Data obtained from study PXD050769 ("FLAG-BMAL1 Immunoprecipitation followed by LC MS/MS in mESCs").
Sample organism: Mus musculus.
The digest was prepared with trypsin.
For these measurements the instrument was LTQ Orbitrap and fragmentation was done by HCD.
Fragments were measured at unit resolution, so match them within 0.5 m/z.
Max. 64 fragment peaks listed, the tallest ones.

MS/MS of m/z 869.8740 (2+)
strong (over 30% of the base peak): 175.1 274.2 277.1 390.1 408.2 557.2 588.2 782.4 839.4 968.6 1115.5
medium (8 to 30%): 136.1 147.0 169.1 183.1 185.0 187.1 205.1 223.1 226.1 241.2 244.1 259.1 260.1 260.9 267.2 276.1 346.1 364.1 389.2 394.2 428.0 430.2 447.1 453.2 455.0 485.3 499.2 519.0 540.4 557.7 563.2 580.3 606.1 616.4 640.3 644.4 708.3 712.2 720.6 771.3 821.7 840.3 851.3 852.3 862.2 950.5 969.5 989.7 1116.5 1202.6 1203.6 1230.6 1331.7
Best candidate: EM(ox)MESFEGPQPADVR
ID confidence: 98%
Mods: oxidation on M2
Molecular formula: C72H111N19O27S2
Organism: Mus musculus
Order not fixed by the main ion series: E1-M2, P9-Q10, P11-A12
Peaks accounted for:
  175.1 y1
  274.2 y2
  389.2 y3
  557.2 y5
  782.4 y7
  839.4 y8
  968.6 y9
  1115.5 y10
  1202.6 y11
  1331.7 y12
  277.1 b2
  408.2 b3
  771.3 b6
  950.5 y9-H2O
  259.1 b2-H2O
  390.1 b3-H2O
  606.1 b5-H2O
  840.3 y8 13C
  969.5 y9 13C
  1116.5 y10 13C
  1203.6 y11 13C